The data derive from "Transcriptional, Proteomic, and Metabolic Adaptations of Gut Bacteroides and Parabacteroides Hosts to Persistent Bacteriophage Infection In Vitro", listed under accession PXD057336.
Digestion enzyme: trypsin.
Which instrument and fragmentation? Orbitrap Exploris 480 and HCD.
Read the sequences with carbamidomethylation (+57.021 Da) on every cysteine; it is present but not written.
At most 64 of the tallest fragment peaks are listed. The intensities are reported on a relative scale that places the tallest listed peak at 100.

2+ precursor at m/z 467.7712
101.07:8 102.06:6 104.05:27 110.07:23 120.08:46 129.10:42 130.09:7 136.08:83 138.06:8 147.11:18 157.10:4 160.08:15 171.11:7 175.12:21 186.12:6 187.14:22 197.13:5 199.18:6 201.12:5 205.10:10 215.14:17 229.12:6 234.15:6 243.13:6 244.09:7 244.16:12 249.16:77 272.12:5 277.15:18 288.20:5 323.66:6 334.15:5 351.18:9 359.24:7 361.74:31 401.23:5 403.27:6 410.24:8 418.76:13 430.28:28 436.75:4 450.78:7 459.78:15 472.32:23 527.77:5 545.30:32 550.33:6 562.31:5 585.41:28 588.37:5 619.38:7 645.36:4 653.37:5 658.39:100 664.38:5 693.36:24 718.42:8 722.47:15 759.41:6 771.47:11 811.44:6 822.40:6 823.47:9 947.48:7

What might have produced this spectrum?
YIIDAAIR
Match confidence: firm

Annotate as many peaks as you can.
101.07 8 none
102.06 6 none
104.05 27 none
110.07 23 none
120.08 46 none
129.10 42 none
130.09 7 none
136.08 83 immonium Y
138.06 8 none
147.11 18 none
157.10 4 none
160.08 15 none
171.11 7 none
175.12 21 y1
186.12 6 none
187.14 22 none
197.13 5 none
199.18 6 none
201.12 5 none
205.10 10 none
215.14 17 none
229.12 6 none
234.15 6 none
243.13 6 none
244.09 7 none
244.16 12 none
249.16 77 a2
272.12 5 none
277.15 18 b2
288.20 5 y2
323.66 6 none
334.15 5 none
351.18 9 none
359.24 7 y3
361.74 31 none
401.23 5 none
403.27 6 none
410.24 8 none
418.76 13 none
430.28 28 y4
436.75 4 none
450.78 7 none
459.78 15 none
472.32 23 none
527.77 5 none
545.30 32 y5
550.33 6 none
562.31 5 none
585.41 28 none
588.37 5 none
619.38 7 none
645.36 4 none
653.37 5 none
658.39 100 y6
664.38 5 none
693.36 24 none
718.42 8 none
722.47 15 none
759.41 6 none
771.47 11 y7
811.44 6 none
822.40 6 none
823.47 9 none
947.48 7 none
Further peaks fit a co-eluting peptide: MTIDQFNFAGKK [z=3] - y1 147.11, y4 403.27, y5 550.33, y6 664.38, y7 811.44